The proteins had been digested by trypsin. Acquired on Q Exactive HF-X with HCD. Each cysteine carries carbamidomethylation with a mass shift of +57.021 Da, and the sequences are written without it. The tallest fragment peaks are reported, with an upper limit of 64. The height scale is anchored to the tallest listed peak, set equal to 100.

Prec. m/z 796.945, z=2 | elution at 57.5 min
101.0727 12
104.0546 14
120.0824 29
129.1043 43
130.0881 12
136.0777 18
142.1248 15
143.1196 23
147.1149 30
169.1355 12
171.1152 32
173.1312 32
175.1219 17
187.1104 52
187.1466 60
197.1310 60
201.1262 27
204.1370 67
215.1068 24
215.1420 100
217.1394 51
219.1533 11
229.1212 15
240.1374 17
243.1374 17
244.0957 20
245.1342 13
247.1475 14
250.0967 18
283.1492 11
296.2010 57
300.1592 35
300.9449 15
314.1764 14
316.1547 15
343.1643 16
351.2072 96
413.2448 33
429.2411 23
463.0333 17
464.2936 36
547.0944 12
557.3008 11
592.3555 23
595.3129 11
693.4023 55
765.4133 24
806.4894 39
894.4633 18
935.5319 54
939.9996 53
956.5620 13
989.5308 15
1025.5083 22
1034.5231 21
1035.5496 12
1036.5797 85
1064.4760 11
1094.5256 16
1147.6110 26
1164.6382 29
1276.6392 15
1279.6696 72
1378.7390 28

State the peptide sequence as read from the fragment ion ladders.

The precursor at m/z 796.945 with charge 2+ has a neutral mass of 1591.875 Da.

For the y series, read from the C-terminus and start from water plus a proton (19.018):
y1 147.1149: +128.0971 = K
y2 204.1370: +57.0221 = G
y3 351.2072: +147.0702 = F
y4 464.2936: +113.0864 = L/I
y5 592.3555: +128.0619 = Q
y6 693.4023: +101.0468 = T
y7 806.4894: +113.0871 = L/I
y8 935.5319: +129.0425 = E
y9 1036.5797: +101.0478 = T
y10 1164.6382: +128.0585 = Q
y11 1279.6696: +115.0314 = D
y12 1378.7390: +99.0694 = V
How far from the last y ion to MH+? 214.14 = maybe L/I + T; order not shown

b ions read from the N-terminal end; the starting point is a proton (1.007):
b2 215.1420: +214.1347 = maybe L/I + T; order not shown
b4 429.2411: +214.0991 = maybe D + V; order not shown
b5 557.3008: +128.0597 = Q

These steps get as far as [214.1347]VDQTELTQLFGK, leaving the gaps open. Each L may be isoleucine.

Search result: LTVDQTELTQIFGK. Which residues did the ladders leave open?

Gap 214.1347 -> LT (214.132)
Total: 1591.846 Da calculated, 1591.875 Da from the precursor.

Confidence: 0.99
Fragment ions:
215.1420 → b2
351.2072 → y3
1036.5797 → y9
1279.6696 → y11
204.1370 → y2
187.1466 → a2
197.1310 → b2-H2O
296.2010 → b3-H2O
693.4023 → y6
935.5319 → y8
187.1104 → y2-NH3
129.1043 → y1-H2O
806.4894 → y7
464.2936 → y4
173.1312 → TV-CO internal
147.1149 → y1
120.0824 → immonium F
1164.6382 → y10
1378.7390 → y12
201.1262 → TV internal
1147.6110 → y10-NH3
215.1068 → VD internal
429.2411 → b4
592.3555 → y5
244.0957 → DQ internal
243.1374 → EL internal
343.1643 → VDQ internal
316.1547 → TVD internal
101.0727 → immonium Q
130.0881 → y1-NH3
557.3008 → b5